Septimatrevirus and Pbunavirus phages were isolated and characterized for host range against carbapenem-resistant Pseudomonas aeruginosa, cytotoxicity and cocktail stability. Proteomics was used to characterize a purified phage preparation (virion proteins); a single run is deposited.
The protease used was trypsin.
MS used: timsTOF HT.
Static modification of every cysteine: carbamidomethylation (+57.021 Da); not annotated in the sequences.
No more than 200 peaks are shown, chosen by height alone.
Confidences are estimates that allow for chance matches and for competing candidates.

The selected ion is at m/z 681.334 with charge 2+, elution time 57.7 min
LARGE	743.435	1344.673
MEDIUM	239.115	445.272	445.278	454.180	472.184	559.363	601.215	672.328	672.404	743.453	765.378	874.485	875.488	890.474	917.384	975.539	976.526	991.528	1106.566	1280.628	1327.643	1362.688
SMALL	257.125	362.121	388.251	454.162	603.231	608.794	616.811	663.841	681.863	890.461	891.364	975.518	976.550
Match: (pyro)-QQMTM(ox)ANIGAGLK (high, 98%)
Chemical formula: C56H96N16O19S2; Bond coverage: 6 of 12; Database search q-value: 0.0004
Ion assignments: 743.435 [y8], 454.180 [b4-18], 445.278 [y5], 672.404 [y7], 472.184 [b4], 991.528 [y10], 917.384 [b8], 601.215 [b5-18], 890.474 [y9], 672.328 [parent-18^2], 388.251 [y4], 616.811 [y12-18^2]